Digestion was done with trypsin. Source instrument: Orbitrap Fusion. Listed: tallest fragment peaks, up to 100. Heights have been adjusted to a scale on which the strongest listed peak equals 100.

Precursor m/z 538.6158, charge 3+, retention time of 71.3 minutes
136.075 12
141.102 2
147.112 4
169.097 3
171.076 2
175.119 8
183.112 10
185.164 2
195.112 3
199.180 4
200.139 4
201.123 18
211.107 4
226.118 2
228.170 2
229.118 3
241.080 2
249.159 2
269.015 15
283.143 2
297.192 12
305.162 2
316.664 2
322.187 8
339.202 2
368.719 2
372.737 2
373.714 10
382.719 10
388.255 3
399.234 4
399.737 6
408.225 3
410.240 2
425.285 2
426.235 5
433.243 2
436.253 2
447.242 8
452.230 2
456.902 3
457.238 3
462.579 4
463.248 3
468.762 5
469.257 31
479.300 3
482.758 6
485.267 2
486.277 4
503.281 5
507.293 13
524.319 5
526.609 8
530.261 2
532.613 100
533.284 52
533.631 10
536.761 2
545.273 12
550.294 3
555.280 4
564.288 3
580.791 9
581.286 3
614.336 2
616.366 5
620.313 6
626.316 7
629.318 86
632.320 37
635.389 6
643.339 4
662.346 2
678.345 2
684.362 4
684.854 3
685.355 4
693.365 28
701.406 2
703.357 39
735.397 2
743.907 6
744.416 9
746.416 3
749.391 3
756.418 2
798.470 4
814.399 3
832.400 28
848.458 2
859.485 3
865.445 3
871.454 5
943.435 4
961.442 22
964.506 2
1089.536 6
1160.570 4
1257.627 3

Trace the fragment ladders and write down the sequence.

Charge 3+ and m/z 538.6158 put the neutral mass of the precursor at 1612.826 Da.

y ions read from the C-terminal end; the starting point is water plus a proton (19.018):
y1 175.119: +156.101 = R
y2 322.187: +147.068 = F
y3 469.257: +147.070 = F
y4 632.320: +163.063 = Y
y5 703.357: +71.037 = A
y6 832.400: +129.043 = E
y7 961.442: +129.042 = E
y8 1089.536: +128.094 = K
y9 1160.570: +71.034 = A
y10 1257.627: +97.057 = P
Gap from the last y ion to MH+: 356.21 = a gap that this step does not resolve

Combined: [gap 356.21]PAKEEAYFFR. These steps give only the mass of each gap.

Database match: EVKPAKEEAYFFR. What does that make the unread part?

356.21 = EVK (calculated 356.206)
Total: 1612.825 Da calculated, 1612.826 Da from the precursor.

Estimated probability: 99%
Peak identities:
136.08 → imm Y
141.10 → internal-PA-CO
169.10 → internal-PA
175.12 → y1
200.14 → internal-AK
201.12 → a2
211.11 → b2-H2O
228.17 → internal-VK
229.12 → b2
297.19 → internal-KPA
305.16 → y2-NH3
316.66 → y4++
322.19 → y2
339.20 → b3-H2O
382.72 → b7-H2O++
425.29 → internal-KPAK
426.24 → internal-PAKE
436.25 → b4-H2O
447.24 → b8-H2O++
452.23 → y3-NH3
462.58 → y11+++
469.26 → y3
482.76 → b9-H2O++
507.29 → b5-H2O
532.61 → parent-H2O+++
536.76 → y8-NH3++
545.27 → y8++
555.28 → internal-PAKEE
564.29 → b10-H2O++
580.79 → y9++
620.31 → y10-H2O++
626.32 → internal-PAKEEA
629.32 → y10++
632.32 → y4
635.39 → b6-H2O
684.36 → y11-H2O++
684.85 → y11-NH3++
685.36 → y11-NH3++ isotope
693.37 → y11++
703.36 → y5
832.40 → y6
943.44 → y7-H2O
961.44 → y7
964.51 → b9-H2O
1089.54 → y8
1160.57 → y9
1257.63 → y10